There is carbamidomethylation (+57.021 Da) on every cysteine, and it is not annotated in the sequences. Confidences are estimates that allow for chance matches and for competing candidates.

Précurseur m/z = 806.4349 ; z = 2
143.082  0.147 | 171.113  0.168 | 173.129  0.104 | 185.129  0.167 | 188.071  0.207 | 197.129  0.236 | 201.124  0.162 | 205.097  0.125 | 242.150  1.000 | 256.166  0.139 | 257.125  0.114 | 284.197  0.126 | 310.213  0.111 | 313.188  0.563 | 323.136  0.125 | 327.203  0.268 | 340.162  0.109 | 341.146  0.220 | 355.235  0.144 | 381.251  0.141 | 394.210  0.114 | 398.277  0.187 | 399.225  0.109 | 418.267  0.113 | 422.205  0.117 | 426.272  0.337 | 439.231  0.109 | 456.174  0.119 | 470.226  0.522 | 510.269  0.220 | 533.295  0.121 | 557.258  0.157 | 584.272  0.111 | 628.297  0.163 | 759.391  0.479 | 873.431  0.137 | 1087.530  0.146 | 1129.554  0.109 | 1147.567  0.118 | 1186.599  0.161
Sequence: AAVALVDVNPEDKSAL, high, 99%
Modifications: none; Chemical formula: C70H118N18O25; Theoretical neutral mass: 1610.8516 Da; Intensity explained: 65%; Backbone bonds with an ion: 9 of 15; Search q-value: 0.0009; Protein match: Large ribosomal subunit protein eL8 (rpl-7A, Q966C6); Taxon: Caenorhabditis elegans; Precursor neutral mass: 1610.855 Da; Termini: one end was not made by the enzyme; Residues whose order the peaks leave open: D7-V8, P10-E11, K13-L16
Interpreted peaks: 242.150 b3 | 313.188 b4 | 470.226 PEDK internal | 759.391 y7 | 426.272 b5 | 341.146 NPE internal | 398.277 a5 | 185.129 y2-H2O | 628.297 PEDKSA internal | 1186.599 y11 | 557.258 PEDKS internal | 143.082 b2 | 1087.530 y10 | 355.235 AVAL internal | 873.431 y8 | 284.197 VAL internal | 323.136 NPE-H2O internal | 533.295 y5 | 456.174 NPED internal | 418.267 y4 | 399.225 ALVD internal

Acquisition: This one is from Caenorhabditis elegans. Sample conditions: strain: syp-4::ha(ie29); gfp::cosa-1(meIs8); genotype: HA-tagged SYP-4, GFP-tagged COSA-1; material: meiotic nuclei from germline; time: young adult (48 hours after L1); medium: peptone-enriched nematode growth medium with E. coli OP50; treatment: bait: anti-HA antibody (SYP-4::HA); extract: anti-HA immunoprecipitation, in-gel digestion. Proteolysis was carried out with chymotrypsin.